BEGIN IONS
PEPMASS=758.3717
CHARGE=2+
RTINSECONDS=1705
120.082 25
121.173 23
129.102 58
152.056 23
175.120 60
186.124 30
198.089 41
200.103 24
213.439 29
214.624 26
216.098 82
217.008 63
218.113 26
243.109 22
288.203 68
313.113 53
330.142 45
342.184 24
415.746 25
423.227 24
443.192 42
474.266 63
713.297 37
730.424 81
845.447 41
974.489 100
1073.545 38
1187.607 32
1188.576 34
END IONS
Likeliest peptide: [Acetyl]-ASQNVEDQKGELR
P(correct): 99%
Formula: C61H102N20O25; Precursor mass error: -2.4 ppm; Intensity explained: 62%; Cleavages seen: 8 of 12; Protein: Uncharacterized protein PYUK71.03c (ALT_2873, A0AAN4PF57); Protein positions: 2-14; Precursor neutral mass: 1514.729 Da
Fragment matches: y1 175.12 | y2 288.20 | y4 474.27 | y6 730.42 | y7 845.45 | y7^2 423.23 | y8 974.49 | y9 1073.55 | y10 1187.61 | b4 443.19 | internal KG 186.12 | internal SQ-H2O 198.09 | internal SQ 216.10 | internal QN 243.11 | internal SQN 330.14

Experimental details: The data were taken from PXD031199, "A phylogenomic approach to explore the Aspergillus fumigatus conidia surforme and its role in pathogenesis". Trypsin shaving of the conidial surface of four Aspergillus species (A. fumigatus, A. fischeri, A. oerlinghausenensis, A. lentulus) in resting and swollen (4 h germinated) conidia. The aim is to find surface proteins unique to A. fumigatus. Three biological replicates per species. Experimental condition: material: conidial surface peptides (trypsin shaving); medium: potato dextrose agar. Peptides were produced with trypsin as the protease. The data come from Q Exactive HF.